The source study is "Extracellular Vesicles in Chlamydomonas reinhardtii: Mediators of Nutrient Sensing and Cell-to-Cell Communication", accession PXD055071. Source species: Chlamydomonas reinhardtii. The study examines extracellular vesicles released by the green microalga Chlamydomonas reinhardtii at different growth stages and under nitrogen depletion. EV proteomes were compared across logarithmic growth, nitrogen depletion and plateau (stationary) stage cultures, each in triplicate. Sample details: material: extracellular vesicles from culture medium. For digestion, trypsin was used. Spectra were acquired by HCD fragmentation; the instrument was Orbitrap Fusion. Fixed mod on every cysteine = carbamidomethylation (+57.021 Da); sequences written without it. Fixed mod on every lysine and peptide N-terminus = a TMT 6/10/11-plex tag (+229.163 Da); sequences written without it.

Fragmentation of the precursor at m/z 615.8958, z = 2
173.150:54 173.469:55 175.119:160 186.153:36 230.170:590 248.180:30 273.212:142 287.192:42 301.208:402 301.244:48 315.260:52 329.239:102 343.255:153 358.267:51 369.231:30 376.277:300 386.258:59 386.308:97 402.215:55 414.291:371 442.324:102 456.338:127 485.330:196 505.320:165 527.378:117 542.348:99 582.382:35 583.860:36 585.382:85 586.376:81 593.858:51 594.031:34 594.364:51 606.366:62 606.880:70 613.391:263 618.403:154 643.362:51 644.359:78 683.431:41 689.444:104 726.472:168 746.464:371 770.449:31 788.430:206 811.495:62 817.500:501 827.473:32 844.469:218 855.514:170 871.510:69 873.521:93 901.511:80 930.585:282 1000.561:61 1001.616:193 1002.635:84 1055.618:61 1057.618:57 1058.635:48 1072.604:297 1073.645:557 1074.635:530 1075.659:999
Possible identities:
* AIAGAIEK (confident, 99%)
Formula: C50[13C]8H101N11[15N]2O15 | Monoisotopic mass: 1229.7749 Da | Bonds covered: 7 of 7 | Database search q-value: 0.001 | Protein: Kinesin-like protein FLA10 (FLA10, P46869) | Residues: 486-493 | Neutral mass: 1229.777 Da
Peak annotations: 230.170 [tag ion] | 273.212 [a1] | 301.208 [b1] | 358.267 [y1-H2O] | 376.277 [y1] | 414.291 [b2] | 485.330 [b3] | 505.320 [y2] | 542.348 [b4] | 613.391 [b5] | 618.403 [y3] | 689.444 [y4] | 726.472 [b6] | 746.464 [y5] | 817.500 [y6] | 855.514 [b7] | 930.585 [y7]